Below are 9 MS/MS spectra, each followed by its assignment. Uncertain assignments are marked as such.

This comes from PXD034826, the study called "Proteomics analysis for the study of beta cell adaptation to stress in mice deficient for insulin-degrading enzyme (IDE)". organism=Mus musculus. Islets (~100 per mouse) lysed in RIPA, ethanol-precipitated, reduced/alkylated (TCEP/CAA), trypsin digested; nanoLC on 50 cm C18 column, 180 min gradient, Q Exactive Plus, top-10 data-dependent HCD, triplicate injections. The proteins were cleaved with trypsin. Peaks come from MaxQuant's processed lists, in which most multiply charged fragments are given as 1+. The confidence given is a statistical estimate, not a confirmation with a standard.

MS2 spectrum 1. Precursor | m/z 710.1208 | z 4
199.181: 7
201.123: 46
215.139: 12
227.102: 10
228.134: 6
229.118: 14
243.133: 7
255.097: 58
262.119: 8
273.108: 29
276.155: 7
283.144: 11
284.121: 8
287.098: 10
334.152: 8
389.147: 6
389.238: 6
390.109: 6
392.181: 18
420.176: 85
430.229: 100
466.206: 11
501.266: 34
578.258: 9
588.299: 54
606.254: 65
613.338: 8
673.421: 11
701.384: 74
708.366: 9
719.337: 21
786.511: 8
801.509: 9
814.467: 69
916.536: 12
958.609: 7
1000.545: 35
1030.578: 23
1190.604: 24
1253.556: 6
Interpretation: [+57.0215]-NDANPETHAFVTSPEIVTALAIAGTLK
Assignment confidence: 0.25
Runners-up: ND[+57.0215]ANPETHAFVTSPEIVTALAIAGTLK (confidence 0.05); other (confidence 0.70)
Localization is not certain.
Matched peaks, taking the likeliest candidate:
201.123 → y4-NH3^2
287.098 → b2
673.421 → y7
786.511 → y8
958.609 → y10
1253.556 → b11

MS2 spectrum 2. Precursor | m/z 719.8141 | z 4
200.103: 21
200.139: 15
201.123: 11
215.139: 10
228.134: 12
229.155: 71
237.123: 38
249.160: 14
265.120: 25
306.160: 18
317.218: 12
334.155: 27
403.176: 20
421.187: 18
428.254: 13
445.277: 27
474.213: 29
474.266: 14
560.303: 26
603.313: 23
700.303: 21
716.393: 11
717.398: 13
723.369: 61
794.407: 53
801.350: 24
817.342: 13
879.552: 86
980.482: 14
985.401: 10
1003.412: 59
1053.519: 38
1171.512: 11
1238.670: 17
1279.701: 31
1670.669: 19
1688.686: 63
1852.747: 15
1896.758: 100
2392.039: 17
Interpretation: YTYGPGATTIYPAAGGSDDWAYDQGIK, carrying a calcium ion in place of two protons (+37.947 Da) at an undetermined site
Assignment confidence: 0.40
Runners-up: other (confidence 0.60)
Matched peaks:
200.103 → int(AAG)
215.139 → int(TI)
237.123 → a2
265.120 → b2
317.218 → y3
421.187 → int(WAY)
428.254 → y4-NH3
445.277 → y4
560.303 → y5
723.369 → y6
794.407 → y7
980.482 → y8
1670.669 → y16-H2O
1688.686 → y16
1896.758 → b19
2392.039 → y23

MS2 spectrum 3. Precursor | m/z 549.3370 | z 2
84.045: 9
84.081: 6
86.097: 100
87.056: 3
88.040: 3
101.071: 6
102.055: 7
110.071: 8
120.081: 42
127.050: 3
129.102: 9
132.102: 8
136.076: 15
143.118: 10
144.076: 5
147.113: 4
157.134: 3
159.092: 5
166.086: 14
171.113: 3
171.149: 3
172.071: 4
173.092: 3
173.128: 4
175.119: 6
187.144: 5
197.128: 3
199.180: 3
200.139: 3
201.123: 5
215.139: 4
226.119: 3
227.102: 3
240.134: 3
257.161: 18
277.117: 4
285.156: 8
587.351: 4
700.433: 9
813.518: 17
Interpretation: [+57.0215]-NIIIALIDR
Assignment confidence: 0.90
Matched peaks:
86.097 → immonium L/I
87.056 → immonium N
88.040 → immonium D
144.076 → a1
172.071 → b1
175.119 → y1
257.161 → a2
285.156 → b2
587.351 → y5
700.433 → y6
813.518 → y7

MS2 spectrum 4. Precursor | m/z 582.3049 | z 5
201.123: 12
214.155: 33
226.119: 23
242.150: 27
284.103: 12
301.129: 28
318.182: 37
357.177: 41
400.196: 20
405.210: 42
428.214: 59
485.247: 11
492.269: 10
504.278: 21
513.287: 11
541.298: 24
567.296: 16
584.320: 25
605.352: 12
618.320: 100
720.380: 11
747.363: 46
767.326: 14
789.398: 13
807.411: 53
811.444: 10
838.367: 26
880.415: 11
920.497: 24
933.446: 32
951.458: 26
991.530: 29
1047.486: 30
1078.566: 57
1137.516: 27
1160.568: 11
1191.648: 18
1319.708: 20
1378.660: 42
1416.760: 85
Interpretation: [+57.0215]-IADALASAAGHLDDLPGALSALSDLHAHK
Assignment confidence: 0.70
Runners-up: other (confidence 0.30)
Matched peaks:
201.123 → int(LS)
214.155 → a2
226.119 → int(PGA)
242.150 → b2
357.177 → b3
428.214 → b4
492.269 → y4
541.298 → b5
605.352 → y5
720.380 → y6
789.398 → y7-H2O
807.411 → y7
920.497 → y8
991.530 → y9
1078.566 → y10
1191.648 → y11
1319.708 → y13
1378.660 → b14
1416.760 → y14

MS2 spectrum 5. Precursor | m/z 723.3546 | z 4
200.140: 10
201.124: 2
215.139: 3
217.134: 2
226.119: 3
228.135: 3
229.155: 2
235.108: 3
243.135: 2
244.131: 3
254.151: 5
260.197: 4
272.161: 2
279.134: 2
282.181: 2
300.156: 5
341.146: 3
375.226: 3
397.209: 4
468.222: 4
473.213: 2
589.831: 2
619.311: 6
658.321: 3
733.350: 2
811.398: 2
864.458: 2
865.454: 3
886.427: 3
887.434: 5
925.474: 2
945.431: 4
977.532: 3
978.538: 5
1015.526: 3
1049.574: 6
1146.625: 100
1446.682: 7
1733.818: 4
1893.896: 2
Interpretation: NIQVDEANLLTWQGLIVPDNPPYDK, carrying a calcium ion in place of two protons (+37.947 Da) at an undetermined site
Assignment confidence: 0.40
Runners-up: other (confidence 0.60)
Matched peaks:
200.140 → a2
228.135 → b2
244.131 → y2-H2O
473.213 → y8^2
619.311 → y5
733.350 → y6
945.431 → y8
1733.818 → b15

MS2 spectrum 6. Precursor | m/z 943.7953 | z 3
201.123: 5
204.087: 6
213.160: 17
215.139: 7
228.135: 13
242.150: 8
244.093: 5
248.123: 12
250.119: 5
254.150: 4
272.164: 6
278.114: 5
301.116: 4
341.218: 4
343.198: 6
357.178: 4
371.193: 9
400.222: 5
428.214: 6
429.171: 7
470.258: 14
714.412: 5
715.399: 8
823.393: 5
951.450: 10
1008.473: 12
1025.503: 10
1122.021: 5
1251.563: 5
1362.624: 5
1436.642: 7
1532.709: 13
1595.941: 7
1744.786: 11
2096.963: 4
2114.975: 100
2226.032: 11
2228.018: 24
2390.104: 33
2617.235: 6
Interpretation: VIVQFQPSSVPDEWGTTQ[+0.9840]DGQTRPR
Assignment confidence: 0.65
Runners-up: VIVQFQPSSVPDEWGTTQDGQ[+0.9840]TRPR (confidence 0.15); other (confidence 0.20)
Localization is not certain.
Matched peaks, taking the likeliest candidate:
213.160 → b2
228.135 → int(VQ)
301.116 → int(DGQ)
341.218 → int(IVQ)
371.193 → int(PSSV)
1122.021 → y20^2
1532.709 → y13
1744.786 → y15
2096.963 → y19-H2O
2114.975 → y19
2390.104 → y21
2617.235 → y23

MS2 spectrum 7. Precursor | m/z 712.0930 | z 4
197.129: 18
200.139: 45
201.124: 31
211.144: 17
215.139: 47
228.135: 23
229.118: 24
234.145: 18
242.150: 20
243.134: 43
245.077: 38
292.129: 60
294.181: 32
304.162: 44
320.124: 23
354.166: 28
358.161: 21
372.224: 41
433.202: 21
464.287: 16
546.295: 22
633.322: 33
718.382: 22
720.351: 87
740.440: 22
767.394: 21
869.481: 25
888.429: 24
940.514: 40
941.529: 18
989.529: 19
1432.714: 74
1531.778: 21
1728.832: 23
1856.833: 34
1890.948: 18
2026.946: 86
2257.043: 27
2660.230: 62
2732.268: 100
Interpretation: IAGSFLPFLDEDRLEDLGVSSLEER with a calcium ion in place of two protons (+37.947 Da) (unlocalised)
Assignment confidence: 0.40
Runners-up: other (confidence 0.60)
Matched peaks:
242.150 → b3
292.129 → int(GSF)
304.162 → y2
358.161 → int(LED)
433.202 → y3
546.295 → y4
633.322 → y5
720.351 → y6
989.529 → y9
1728.832 → y15-H2O
1856.833 → b16
2026.946 → b18
2257.043 → y19
2732.268 → y24

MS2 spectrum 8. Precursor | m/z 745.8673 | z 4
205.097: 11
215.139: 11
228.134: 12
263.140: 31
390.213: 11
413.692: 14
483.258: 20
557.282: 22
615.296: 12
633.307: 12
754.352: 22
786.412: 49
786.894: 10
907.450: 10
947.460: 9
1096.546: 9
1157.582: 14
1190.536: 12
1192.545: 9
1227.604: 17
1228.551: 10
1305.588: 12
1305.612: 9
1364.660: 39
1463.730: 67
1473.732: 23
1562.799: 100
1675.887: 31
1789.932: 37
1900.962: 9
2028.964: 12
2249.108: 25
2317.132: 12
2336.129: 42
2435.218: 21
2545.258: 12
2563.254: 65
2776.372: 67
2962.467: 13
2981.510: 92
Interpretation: GFGGVQVSPPNENIVVHNPSRPWWER + a sodium ion in place of a proton (+21.982 Da) (site open)
Assignment confidence: 0.40
Runners-up: other (confidence 0.60)
Matched peaks:
205.097 → b2
228.134 → int(VQ)
557.282 → y8^2
1096.546 → y8-NH3
1227.604 → y9
1305.588 → b13
1364.660 → y10
1463.730 → y11
1562.799 → y12
1675.887 → y13
1789.932 → y14
2249.108 → y18
2336.129 → y19
2435.218 → y20
2545.258 → y21-H2O
2563.254 → y21
2776.372 → y24

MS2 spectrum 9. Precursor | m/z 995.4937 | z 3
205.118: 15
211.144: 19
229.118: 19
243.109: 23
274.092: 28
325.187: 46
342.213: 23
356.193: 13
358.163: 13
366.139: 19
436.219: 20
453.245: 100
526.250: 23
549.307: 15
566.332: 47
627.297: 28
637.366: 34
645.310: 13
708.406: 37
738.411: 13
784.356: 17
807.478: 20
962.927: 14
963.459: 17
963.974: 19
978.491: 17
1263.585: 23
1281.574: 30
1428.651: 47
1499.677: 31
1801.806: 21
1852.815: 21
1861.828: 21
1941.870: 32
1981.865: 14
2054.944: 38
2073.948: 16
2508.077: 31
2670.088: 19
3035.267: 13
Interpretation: EVESVTPEHC[+57.0215]IFASNTSALPINQIAAVS
Assignment confidence: 0.90
Matched peaks:
205.118 → y2
229.118 → b2
325.187 → int(PIN)
356.193 → int(INQ)
358.163 → b3
453.245 → int(PINQ)
526.250 → b5-H2O
566.332 → int(PINQI)
627.297 → b6-H2O
637.366 → int(PINQIA)
645.310 → b6
1281.574 → b11
1428.651 → b12
1499.677 → b13
1801.806 → b16
1941.870 → b18-H2O
2054.944 → b19-H2O